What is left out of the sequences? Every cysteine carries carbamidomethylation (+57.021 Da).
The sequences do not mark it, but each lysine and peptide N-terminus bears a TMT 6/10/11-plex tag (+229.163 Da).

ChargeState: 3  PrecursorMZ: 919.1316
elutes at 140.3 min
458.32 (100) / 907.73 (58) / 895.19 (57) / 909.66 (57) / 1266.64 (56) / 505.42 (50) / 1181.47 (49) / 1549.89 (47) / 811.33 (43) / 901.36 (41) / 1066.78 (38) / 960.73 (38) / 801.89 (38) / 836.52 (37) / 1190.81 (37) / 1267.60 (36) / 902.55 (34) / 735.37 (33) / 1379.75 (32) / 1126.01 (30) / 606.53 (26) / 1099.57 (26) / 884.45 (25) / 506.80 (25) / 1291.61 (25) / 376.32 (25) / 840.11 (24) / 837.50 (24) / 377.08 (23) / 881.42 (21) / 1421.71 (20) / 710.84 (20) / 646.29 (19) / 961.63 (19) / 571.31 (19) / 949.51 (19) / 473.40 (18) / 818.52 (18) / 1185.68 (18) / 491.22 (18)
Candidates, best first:
1. SQQFDQAADAELSWITETEK (prob. 90%)
Modifications: only the fixed ones
Monoisotopic mass: 2754.3754 Da
Precursor error: -0.9 ppm
Intensity explained: 43%
Bonds covered: 9 of 19
Protein: Dystonin (DST, Q03001)
Order not fixed by the main ion series: S1-A10, L12-S13
Marked peaks:
376.32 → y1
505.42 → y2
606.53 → y3
735.37 → y4
836.52 → y5
949.51 → y6
1291.61 → b10
646.29 → b10^2
710.84 → b11^2
811.33 → b13^2
960.73 → b15^2
1126.01 → b18^2
1190.81 → b19^2
801.89 → b13-H2O^2
895.19 → b14-H2O^2
1066.78 → b17-H2O^2
818.52 → y5-H2O or b5-NH3
837.50 → y5 iso1

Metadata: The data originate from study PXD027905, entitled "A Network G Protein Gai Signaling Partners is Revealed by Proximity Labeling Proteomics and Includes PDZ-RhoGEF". Sample origin: Homo sapiens. The study used BioID2 proximity labeling in intact cells to find proteins that selectively interact with the GTP-bound (active) form of Gαi1. Biotinylated proteins from cells expressing BioID2-tagged Gαi1 constructs, including a constitutively active mutant, were compared by TMT 10-plex quantitative proteomics. All conditions are multiplexed in one pooled, fractionated sample. Proteolysis was carried out with trypsin. Instrument: Orbitrap Fusion, CID. Fragment tolerance: 0.5 m/z.